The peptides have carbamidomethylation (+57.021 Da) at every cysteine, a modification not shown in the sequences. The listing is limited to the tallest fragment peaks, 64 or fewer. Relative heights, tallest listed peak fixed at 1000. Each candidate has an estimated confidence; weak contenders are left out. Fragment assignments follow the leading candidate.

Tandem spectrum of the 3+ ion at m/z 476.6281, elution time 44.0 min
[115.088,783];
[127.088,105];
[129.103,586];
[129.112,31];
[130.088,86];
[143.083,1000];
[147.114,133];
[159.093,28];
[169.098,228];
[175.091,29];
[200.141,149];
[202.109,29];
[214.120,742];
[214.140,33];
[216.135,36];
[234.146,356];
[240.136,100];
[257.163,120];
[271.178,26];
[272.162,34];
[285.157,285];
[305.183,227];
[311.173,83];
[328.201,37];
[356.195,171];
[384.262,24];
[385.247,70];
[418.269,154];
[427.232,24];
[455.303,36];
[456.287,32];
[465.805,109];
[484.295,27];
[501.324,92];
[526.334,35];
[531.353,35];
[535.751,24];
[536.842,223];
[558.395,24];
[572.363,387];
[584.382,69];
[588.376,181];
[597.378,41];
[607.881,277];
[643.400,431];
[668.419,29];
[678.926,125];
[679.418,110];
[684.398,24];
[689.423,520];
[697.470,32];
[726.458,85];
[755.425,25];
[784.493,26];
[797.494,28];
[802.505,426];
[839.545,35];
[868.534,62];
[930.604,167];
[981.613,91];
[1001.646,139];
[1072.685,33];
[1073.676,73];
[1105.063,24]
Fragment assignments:
y1 +K	147.114
y2 +S	234.146
y3 +A	305.183
y4 +L	418.269
y5 +L	531.353
y6 +G	588.376
y7 +T	689.423
y8 +I	802.505
y9 +K	930.604
y9(2+)	465.805
y1-18	129.103
y1-17	130.088
y2-18	216.135
y8-18	784.493
int. ITG	272.162
int. ITGL	385.247
ID: (+43.01)-ARLNKITGLLASK
Match confidence: probable, 90%
Modifications: carbamylation on the N-terminus
Chemical formula: C62H114N20O18
Monoisotopic mass: 1426.8620 Da
Mass error: +0.3 ppm
Intensity explained: 32%
Bond coverage: 9 of 12
Order not fixed by the main ion series: A1-N4

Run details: Source species: Homo sapiens. The proteins had been digested by trypsin. Method used for fragmentation: HCD.